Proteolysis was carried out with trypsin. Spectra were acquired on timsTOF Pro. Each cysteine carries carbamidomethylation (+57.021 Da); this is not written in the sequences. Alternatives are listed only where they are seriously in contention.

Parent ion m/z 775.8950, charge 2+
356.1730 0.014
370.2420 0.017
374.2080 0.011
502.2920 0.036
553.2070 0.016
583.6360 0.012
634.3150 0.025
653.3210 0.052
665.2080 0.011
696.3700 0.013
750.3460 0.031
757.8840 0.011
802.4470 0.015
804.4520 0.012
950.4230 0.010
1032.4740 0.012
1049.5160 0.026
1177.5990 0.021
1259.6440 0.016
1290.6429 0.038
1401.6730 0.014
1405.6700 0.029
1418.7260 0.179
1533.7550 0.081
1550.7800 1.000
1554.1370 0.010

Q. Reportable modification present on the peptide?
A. No.

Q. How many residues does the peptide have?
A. 13 residues.

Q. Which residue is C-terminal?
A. Asparagine [N].

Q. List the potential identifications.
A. KYNIDDSNVKQLN
Assignment confidence: 99%
Not ruled out: nothing close

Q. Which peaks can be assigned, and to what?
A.
m/z 374.21: y3
m/z 502.29: y4
m/z 802.45: y7
m/z 1259.64: y11
m/z 634.32: b5
m/z 950.42: b8
m/z 1177.60: b10
m/z 653.32: b11^2
m/z 1418.73: b12
m/z 1405.67: y12-NH3
m/z 1032.47: b9-NH3
m/z 1401.67: b12-NH3
m/z 1550.78: precursor

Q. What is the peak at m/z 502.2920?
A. The peak at m/z 502.2920 is assigned to y4, which represents the last 4 residues (KQLN), charge 1+.